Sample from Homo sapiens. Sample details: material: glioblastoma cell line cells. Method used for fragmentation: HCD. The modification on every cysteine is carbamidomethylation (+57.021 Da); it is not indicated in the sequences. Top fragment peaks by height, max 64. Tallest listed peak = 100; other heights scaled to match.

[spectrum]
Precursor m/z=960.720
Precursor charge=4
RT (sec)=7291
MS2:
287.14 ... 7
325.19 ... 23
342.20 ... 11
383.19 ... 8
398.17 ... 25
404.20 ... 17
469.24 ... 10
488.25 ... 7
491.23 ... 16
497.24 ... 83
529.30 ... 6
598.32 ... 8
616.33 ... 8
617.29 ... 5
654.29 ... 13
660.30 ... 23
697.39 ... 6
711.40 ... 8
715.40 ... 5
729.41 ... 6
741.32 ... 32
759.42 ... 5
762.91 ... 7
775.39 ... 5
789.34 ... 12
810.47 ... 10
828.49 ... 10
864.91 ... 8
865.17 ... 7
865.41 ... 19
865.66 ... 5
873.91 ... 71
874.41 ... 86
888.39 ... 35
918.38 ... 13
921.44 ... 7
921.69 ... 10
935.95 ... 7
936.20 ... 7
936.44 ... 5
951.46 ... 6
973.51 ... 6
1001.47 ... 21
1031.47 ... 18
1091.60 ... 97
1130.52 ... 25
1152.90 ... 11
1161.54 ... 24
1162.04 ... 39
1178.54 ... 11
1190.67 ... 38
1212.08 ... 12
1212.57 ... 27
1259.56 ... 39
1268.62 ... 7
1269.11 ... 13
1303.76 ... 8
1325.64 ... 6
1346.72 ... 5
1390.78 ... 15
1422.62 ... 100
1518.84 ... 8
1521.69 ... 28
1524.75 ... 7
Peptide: QLREKYGDKMLRM(ox)QKGDPQVYEELFSYSCPK (about even, 45%); alternatively QLREKYGDKM(ox)LRMQKGDPQVYEELFSYSCPK (about even, 40%)
Protein match: Eukaryotic translation initiation factor 3 subunit L (EIF3L, Q9Y262) | Taxon: Homo sapiens | Observed mass: 3838.851 Da
Ion assignments, assuming the first: 325.19 internal-PQV; 398.17 internal-GDPQ; 404.20 y3; 488.25 internal-DKML; 491.23 y4; 654.29 y5; 741.32 y6; 873.91 y14^2+; 874.41 y14^2+ 13C; 888.39 y7; 1001.47 y8; 1130.52 y9; 1259.56 y10; 1422.62 y11; 1521.69 y12